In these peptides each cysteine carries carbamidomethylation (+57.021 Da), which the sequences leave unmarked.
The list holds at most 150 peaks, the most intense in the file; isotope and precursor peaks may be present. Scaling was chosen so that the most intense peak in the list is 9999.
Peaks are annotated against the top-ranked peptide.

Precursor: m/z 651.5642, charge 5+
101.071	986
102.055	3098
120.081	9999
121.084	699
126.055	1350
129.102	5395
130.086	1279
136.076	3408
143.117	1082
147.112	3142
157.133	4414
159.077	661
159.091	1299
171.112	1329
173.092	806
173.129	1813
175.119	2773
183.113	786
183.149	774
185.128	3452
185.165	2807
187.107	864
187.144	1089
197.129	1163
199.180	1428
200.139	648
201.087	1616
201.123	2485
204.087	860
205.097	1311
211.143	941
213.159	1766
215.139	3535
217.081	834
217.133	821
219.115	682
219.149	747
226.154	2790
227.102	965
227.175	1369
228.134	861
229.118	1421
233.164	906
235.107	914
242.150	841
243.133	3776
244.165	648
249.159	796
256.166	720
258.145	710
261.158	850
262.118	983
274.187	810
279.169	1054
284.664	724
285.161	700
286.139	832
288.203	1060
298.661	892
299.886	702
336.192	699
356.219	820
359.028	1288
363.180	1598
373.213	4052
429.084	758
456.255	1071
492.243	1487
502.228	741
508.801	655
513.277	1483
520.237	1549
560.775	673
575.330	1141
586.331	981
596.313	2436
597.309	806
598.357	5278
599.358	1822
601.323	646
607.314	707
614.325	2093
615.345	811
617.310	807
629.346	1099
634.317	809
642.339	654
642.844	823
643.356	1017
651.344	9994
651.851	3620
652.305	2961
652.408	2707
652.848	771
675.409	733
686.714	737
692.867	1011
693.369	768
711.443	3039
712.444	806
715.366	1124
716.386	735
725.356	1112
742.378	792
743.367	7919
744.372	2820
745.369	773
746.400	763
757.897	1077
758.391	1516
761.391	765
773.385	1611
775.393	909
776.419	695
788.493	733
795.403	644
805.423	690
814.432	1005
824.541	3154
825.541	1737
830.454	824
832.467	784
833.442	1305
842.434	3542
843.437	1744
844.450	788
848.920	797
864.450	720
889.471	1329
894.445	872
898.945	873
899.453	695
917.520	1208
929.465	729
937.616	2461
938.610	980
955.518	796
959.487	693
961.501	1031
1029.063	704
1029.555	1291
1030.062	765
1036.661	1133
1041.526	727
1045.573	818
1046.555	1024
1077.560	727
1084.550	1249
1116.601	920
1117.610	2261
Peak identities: immonium E (102.055), b(2)-NH3 2+ (120.081), y(1)-H2O (129.102), y(1)-NH3 (130.086), y(1) (147.112), y(3) 2+ (187.107), y(4)-H2O 2+ (242.150), y(2)-H2O (258.145), b(6)-H2O 2+ (298.661), y(6) 2+ (356.219), b(7)-H2O 2+ (363.180), b(4) (456.255), b(5) (513.277), a(6) (586.331), b(6)-H2O (596.313), y(5) (598.357), y(5) isotope (599.358), b(6) (614.325), y(6) (711.443), y(6) isotope (712.444), b(7)-H2O (725.356), b(7) (743.367), b(7) isotope (744.372), b(7) 2nd isotope (745.369), b(15)-NH3 2+ (805.423), b(8) (842.434), b(8) isotope (843.437), b(9) (955.518), y(18) 2+ (1029.063)
Best candidate: RVAEGTQ[+0.9840]VLELPFKGDDITM[+15.9949]VLILPKPEK (prob. 0.80); alternatively RVAEGTQ[+0.9840]VLELP[+15.9949]FKGDDITMVLILPKPEK (prob. 0.10)
Too few site-determining ions to place the modification firmly.
Source protein: Antithrombin-III (SERPINC1, P01008); Position in protein: 294-322; Taxon: Homo sapiens; Observed mass: 3252.785 Da

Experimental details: organism=Homo sapiens. Recorded for this sample: material: dental calculus; extract: EDTA demineralization, FASP tryptic digest. The enzyme used for digestion was trypsin. Spectra were acquired on Q Exactive HF.